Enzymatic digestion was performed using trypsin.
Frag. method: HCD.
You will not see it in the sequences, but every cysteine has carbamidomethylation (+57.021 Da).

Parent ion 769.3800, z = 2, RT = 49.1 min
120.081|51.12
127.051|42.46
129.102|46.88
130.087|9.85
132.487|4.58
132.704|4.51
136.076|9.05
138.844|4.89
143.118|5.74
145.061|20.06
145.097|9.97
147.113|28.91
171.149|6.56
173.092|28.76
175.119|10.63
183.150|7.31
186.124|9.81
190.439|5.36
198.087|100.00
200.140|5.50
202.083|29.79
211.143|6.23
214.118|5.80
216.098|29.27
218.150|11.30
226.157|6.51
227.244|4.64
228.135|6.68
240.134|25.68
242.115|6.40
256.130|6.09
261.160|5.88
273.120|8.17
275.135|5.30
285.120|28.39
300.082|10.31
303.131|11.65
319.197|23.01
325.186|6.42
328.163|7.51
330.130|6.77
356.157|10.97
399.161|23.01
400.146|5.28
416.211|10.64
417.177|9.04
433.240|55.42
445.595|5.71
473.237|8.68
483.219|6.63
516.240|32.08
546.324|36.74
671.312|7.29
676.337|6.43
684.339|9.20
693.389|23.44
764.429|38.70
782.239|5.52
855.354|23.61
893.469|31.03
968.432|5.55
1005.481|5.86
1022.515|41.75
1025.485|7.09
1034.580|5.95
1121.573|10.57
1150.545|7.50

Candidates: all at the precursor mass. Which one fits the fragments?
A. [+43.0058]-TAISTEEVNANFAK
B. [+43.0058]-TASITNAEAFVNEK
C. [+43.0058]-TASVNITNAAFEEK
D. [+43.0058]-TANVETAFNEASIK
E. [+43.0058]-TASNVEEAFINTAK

E, sequence [+43.0058]-TASNVEEAFINTAK. Count of matched b and y ions: 5 for A, 5 for B, 6 for C, 3 for D and 15 for E.

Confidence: very high
Assigned peaks:
b2-18	198.087
y4	433.240
imm. F	120.081
y1-18	129.102
y9	1022.515
y7	764.429
y5	546.324
b5	516.240
y8	893.469
int(SN)	202.083
b2	216.098
y1	147.113
int(TA)	173.092
b3-18	285.120
y6	693.389
y3	319.197
b4-18	399.161
b1	145.061
b3	303.131
y2	218.150
y4-17	416.211
y10	1121.573
int(TA-28)	145.097
y1-17	130.087
int(NV-28)	186.124
b4	417.177
int(ASN)	273.120
int(EEA)	330.130
int(IN)	228.135
int(FI)	261.160
y9-17	1005.481
int(NV)	214.118
y2-18	200.140
a3	275.135
b4-17	400.146